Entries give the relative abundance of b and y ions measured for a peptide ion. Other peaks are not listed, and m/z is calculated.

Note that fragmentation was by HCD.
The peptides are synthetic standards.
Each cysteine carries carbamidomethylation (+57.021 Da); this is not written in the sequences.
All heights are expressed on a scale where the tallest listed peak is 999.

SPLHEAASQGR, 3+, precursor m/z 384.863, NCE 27
175.12   110 = y1
185.09   80 = b2
224.12   90 = y4^2+
232.14   400 = y2
259.64   30 = y5^2+
282.64   130 = b5^2+
295.16   40 = y6^2+
318.16   150 = b6^2+
353.68   60 = b7^2+
360.20   420 = y3
397.20   20 = b8^2+
428.21   609 = y8^2+
435.24   110 = b4
447.23   999 = y4
484.75   230 = y9^2+
489.74   60 = b10^2+
518.27   519 = y5
533.28   240 = y10^2+
564.28   120 = b5
589.31   410 = y6
635.31   230 = b6
706.35   120 = b7
718.35   420 = y7
793.38   10 = b8
855.41   90 = y8

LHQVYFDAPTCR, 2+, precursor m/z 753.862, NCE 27
175.12   50 = y1
251.15   999 = b2
379.21   569 = b3
478.28   260 = b4
533.25   190 = y4
604.29   569 = y5
628.79   30 = y10^2+
641.34   150 = b5
697.32   390 = y11^2+
719.31   170 = y6
788.41   50 = b6
866.38   310 = y7
903.44   100 = b7
974.47   70 = b8
1029.45   629 = y8
1128.51   490 = y9
1256.57   859 = y10

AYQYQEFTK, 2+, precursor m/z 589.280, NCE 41
147.11   814 = y1
235.11   407 = b2
248.16   999 = y2
363.17   111 = b3
395.23   839 = y3
524.27   518 = y4
652.33   148 = y5
815.39   358 = y6
943.45   74 = y7

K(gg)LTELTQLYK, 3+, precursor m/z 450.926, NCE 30
147.11   430 = y1
276.16   30 = y4^2+
310.18   569 = y2
326.69   90 = y5^2+
356.23   360 = b2
383.23   30 = y6^2+
400.73   50 = b6^2+
423.26   500 = y3
457.28   280 = b3
551.32   440 = y4
586.32   749 = b4
652.37   999 = y5
699.40   310 = b5
765.45   450 = y6
800.45   50 = b6
894.49   260 = y7
928.51   50 = b7
995.54   70 = y8

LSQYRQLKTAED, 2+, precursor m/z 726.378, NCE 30
201.12   182 = b2
263.09   272 = y2
329.18   91 = b3
334.12   91 = y3
435.17   182 = y4
509.30   182 = b8^2+
559.82   818 = b9^2+
563.27   272 = y5
595.34   636 = b10^2+
626.32   182 = y10^2+
659.86   636 = b11^2+
669.84   272 = y11^2+
776.40   182 = b6
889.49   726 = b7
960.51   91 = y8
1017.58   999 = b8
1118.63   91 = b9

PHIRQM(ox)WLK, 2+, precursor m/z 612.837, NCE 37
147.11   639 = y1
235.12   999 = b2
260.20   320 = y2
316.68   110 = b5^2+
348.20   80 = b3
390.20   470 = b6^2+
446.28   90 = y3
483.24   270 = b7^2+
504.30   160 = b4
539.78   30 = b8^2+
564.31   180 = y8^2+
632.36   100 = b5
779.40   280 = b6
877.47   60 = y6
965.48   160 = b7
990.56   100 = y7
1078.56   50 = b8

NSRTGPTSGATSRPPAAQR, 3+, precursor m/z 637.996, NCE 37
175.12   380 = y1
202.08   60 = b2
271.66   40 = y5^2+
320.18   190 = y6^2+
358.18   90 = b3
465.23   40 = b10^2+
516.25   90 = b5
542.30   170 = y5
556.30   70 = y11^2+
599.82   100 = y12^2+
637.32   450 = b13^2+
639.36   999 = y6
650.34   40 = y13^2+
698.87   280 = y14^2+
714.35   70 = b7
727.38   420 = y15^2+
769.89   100 = b16^2+
777.90   579 = y16^2+
805.41   190 = b17^2+
858.41   120 = b9
869.43   200 = b18^2+
929.44   120 = b10
1030.49   40 = b11
1117.52   50 = b12

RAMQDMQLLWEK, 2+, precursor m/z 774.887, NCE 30
147.11   250 = y1
276.16   340 = y2
367.16   40 = b6^2+
431.19   140 = b7^2+
462.23   529 = y3
487.24   30 = b4
487.73   230 = b8^2+
544.27   90 = b9^2+
575.32   180 = y4
602.27   280 = b5
637.31   170 = b10^2+
688.40   50 = y5
701.83   50 = b11^2+
733.31   60 = b6
861.37   330 = b7
947.50   110 = y7
974.45   480 = b8
1062.53   30 = y8
1087.54   999 = b9
1273.62   380 = b10
1392.67   10 = y11
1402.66   230 = b11

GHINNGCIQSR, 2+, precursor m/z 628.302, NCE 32
175.12   70 = y1
195.09   999 = b2
262.15   70 = y2
308.17   310 = b3
390.21   130 = y3
422.21   70 = b4
503.29   40 = y4
536.26   40 = b5
599.79   90 = y10^2+
720.35   130 = y6
834.39   160 = y7
948.43   559 = y8
1061.52   490 = y9